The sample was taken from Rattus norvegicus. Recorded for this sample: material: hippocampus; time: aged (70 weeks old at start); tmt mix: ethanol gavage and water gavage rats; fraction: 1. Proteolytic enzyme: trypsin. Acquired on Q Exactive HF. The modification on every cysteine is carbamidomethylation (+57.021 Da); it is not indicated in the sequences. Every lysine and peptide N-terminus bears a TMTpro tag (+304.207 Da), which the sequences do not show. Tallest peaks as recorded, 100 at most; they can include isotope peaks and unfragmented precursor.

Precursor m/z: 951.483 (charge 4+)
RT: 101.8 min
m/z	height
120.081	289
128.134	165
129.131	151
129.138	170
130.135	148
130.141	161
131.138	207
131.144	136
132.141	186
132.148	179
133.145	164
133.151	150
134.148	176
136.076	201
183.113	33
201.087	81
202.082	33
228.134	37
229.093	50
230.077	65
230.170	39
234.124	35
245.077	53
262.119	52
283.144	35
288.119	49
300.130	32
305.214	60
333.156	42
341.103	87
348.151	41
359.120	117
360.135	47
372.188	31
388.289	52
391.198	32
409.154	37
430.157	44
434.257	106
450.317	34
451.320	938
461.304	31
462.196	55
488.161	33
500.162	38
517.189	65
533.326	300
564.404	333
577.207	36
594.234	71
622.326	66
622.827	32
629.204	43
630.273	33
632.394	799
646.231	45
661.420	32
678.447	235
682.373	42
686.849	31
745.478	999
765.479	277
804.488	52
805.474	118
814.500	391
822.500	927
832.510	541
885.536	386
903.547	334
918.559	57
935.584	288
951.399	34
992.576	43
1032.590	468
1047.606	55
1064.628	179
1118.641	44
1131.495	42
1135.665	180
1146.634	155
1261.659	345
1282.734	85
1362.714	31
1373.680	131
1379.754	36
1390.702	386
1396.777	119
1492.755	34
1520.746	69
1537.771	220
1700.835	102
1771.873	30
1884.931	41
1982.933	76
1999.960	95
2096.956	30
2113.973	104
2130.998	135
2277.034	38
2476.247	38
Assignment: EVVLSAENDEFYANNMYLNFAEIGSNIK
Confidence: 99%
PTMs: only the fixed ones
Elemental formula: C158[13C]14H262N36[15N]4O54S
Calculated mass: 3801.9057 Da
Bond coverage: 25 of 27
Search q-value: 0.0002
Taxon: Rattus norvegicus
Residues the ladder does not order: Y17-L18
Explained peaks:
120.081 → F immonium
128.134 → reporter ion
129.131 → reporter ion
129.138 → reporter ion
130.135 → reporter ion
130.141 → reporter ion
131.138 → reporter ion
131.144 → reporter ion
132.141 → reporter ion
132.148 → reporter ion
133.145 → reporter ion
133.151 → reporter ion
134.148 → reporter ion
136.076 → Y immonium
201.087 → internal AE
202.082 → internal SN
228.134 → internal LN
229.093 → internal NN
230.077 → internal ND
234.124 → internal NF-CO
245.077 → internal DE
262.119 → internal NF
288.119 → internal SAE
300.130 → internal ANN
305.214 → tag ion
333.156 → internal NFA
359.120 → internal END
360.135 → internal NNM
372.188 → internal IGSN
391.198 → internal YLN
409.154 → internal NMY
430.157 → internal AEND
434.257 → b1
451.320 → y1
462.196 → internal NFAE
488.161 → internal ENDE
533.326 → b2
564.404 → y2
632.394 → b3
661.420 → y3-NH3
678.447 → y3
745.478 → b4
765.479 → y4
804.488 → y5-H2O
805.474 → y5-NH3
814.500 → b5-H2O
822.500 → y5
832.510 → b5
885.536 → b6-H2O
903.547 → b6
918.559 → y6-NH3
935.584 → y6
1032.590 → b7
1047.606 → y7-NH3
1064.628 → y7
1118.641 → y8-NH3
1135.665 → y8
1146.634 → b8
1261.659 → b9
1282.734 → y9
1362.714 → a10
1373.680 → b10-NH3
1379.754 → y10-NH3
1390.702 → b10
1396.777 → y10
1520.746 → b11-NH3
1537.771 → b11
1700.835 → b12
1771.873 → b13
1982.933 → b15-NH3
1999.960 → b15
2113.973 → b16-NH3
2130.998 → b16
2277.034 → b17-NH3